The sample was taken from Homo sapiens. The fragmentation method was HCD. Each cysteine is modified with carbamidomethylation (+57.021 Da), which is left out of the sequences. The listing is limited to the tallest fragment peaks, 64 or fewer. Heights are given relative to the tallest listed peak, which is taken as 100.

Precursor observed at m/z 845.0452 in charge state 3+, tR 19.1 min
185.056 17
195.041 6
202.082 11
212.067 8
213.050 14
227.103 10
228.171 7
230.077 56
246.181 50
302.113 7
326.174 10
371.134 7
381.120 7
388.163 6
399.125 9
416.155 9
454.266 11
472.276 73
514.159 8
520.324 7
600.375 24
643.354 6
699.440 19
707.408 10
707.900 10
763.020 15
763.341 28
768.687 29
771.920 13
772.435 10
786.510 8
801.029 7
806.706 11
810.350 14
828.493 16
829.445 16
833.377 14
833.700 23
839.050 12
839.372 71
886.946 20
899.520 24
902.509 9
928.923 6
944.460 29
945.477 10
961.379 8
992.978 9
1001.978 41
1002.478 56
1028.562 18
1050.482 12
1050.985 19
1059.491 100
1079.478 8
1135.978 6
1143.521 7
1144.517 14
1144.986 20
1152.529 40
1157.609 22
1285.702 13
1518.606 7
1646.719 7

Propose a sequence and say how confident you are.
DNWDDDDDEKKEEAEVKPEVK
Estimated confidence: almost certain

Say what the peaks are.
246.181 y2
472.276 y4
600.375 y5
699.440 y6
828.493 y7
899.520 y8
1028.562 y9
1157.609 y10
1285.702 y11
643.354 y11²⁺
707.408 y12²⁺
771.920 y13²⁺
829.445 y14²⁺
886.946 y15²⁺
944.460 y16²⁺
1001.978 y17²⁺
1059.491 y18²⁺
1152.529 y19²⁺
768.687 y19³⁺
806.706 y20³⁺
230.077 b2
416.155 b3
228.171 y2-H2O
454.266 y4-H2O
992.978 y17-H2O²⁺
1050.482 y18-H2O²⁺
1050.985 y18-NH3²⁺
1143.521 y19-H2O²⁺
212.067 b2-H2O
213.050 b2-NH3
399.125 b3-NH3
514.159 b4-NH3
1135.978 b19-NH3²⁺
202.082 a2
388.163 a3
839.050 prec-H2O³⁺
839.372 prec-NH3³⁺
227.103 PE internal
302.113 WD internal
326.174 PEV internal
1002.478 y17²⁺ M+1